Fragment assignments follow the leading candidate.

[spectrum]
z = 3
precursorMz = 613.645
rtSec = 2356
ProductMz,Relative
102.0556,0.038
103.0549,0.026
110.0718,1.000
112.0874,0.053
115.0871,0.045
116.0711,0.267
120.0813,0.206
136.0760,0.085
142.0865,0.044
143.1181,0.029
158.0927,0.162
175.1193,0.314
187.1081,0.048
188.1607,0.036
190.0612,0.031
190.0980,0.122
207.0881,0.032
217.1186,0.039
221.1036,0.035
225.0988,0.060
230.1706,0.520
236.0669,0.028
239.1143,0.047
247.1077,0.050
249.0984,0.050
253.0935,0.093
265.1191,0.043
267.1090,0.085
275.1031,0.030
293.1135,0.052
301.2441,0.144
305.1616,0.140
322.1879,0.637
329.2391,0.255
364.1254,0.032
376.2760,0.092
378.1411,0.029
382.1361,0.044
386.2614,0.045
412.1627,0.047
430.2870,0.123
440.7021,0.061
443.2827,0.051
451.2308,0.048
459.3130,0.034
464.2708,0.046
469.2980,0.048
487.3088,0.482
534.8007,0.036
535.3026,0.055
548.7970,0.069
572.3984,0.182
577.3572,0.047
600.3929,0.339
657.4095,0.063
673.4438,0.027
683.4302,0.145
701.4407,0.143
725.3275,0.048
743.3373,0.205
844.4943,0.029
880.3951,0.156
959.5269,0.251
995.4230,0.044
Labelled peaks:
* 110.0718 = imm. H
* 322.1879 = y2
* 230.1706 = intact tag
* 487.3088 = b3
* 600.3929 = b4
* 175.1193 = y1
* 329.2391 = b1
* 959.5269 = b7
* 120.0813 = imm. F
* 743.3373 = y5
* 572.3984 = a4
* 158.0927 = y1-NH3
* 880.3951 = y6
* 683.4302 = b5-H2O
* 301.2441 = a1
* 701.4407 = b5
* 305.1616 = y2-NH3
* 430.2870 = b2
* 253.0935 = internal DH
* 136.0760 = imm. Y
* 267.1090 = internal HE
* 548.7970 = b8++
* 440.7021 = y6++
* 225.0988 = internal DH-CO
* 112.0874 = imm. R-NH3
* 293.1135 = internal EY
* 249.0984 = internal HE-H2O
* 725.3275 = y5-H2O
* 451.2308 = y3
* 469.2980 = b3-H2O
* 239.1143 = internal HE-CO
* 995.4230 = y7
* 382.1361 = internal DHE
* 265.1191 = internal EY-CO
* 102.0556 = imm. E
* 459.3130 = a3
* 364.1254 = internal DHE-H2O
* 275.1031 = internal EY-H2O
* 844.4943 = b6
* 673.4438 = a5
Possible identities:
1. (tmt)-VTGLTE(me)DHEYEFR, fairly high, 90%
Modified residues: a TMT 6/10/11-plex tag on the N-terminus and methylation on E6
Molecular formula: C79[13C]4H124N19[15N]O27
Matched intensity: 83%
Cleavages seen: 11 of 12
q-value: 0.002
From protein: Titin (Ttn, A2ASS6)
Protein's organism: Mus musculus

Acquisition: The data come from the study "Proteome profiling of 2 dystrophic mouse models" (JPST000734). Organism of origin: Mus musculus. Sample details: strain: C57BL/6 background; material: tibialis anterior muscle; health: mixed: healthy and Duchenne muscular dystrophy models; time: 80 weeks of age; multiplexed genotypes: wild type, mdx, mdx52 (3 mice each); fraction: IEF fraction 62. Digestion enzyme: trypsin. Note that the data were acquired on Q Exactive with HCD fragmentation.